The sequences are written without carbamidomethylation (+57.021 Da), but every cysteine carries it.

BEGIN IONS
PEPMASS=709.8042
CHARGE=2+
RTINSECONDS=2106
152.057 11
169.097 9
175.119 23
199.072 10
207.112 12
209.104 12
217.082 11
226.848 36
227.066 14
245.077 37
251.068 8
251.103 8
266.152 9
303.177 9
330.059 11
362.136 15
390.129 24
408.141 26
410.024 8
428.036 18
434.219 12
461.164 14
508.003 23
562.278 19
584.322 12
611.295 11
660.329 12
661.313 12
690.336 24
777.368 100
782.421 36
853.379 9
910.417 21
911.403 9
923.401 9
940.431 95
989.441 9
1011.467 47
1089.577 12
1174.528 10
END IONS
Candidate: EDYAYSQQMQR - almost certain, 99%
Formula: C59H87N17O22S; Monoisotopic mass: 1417.5932 Da; Matched intensity: 60%; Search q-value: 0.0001; Observed mass: 1417.594 Da; Residues the ladder does not order: E1-D2
Annotated peaks:
175.119  y1
217.082  a2
227.066  b2-H2O
245.077  b2
251.103  int YS
303.177  y2
390.129  b3-H2O
408.141  b3
434.219  y3
461.164  b4-H2O
562.278  y4
690.336  y5
777.368  y6
923.401  y7-NH3
940.431  y7
1011.467  y8
1174.528  y9

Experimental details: The analysed material came from Escherichia coli. Sample conditions: material: cells. Proteins were cut into peptides with trypsin. Precursors were fragmented using HCD.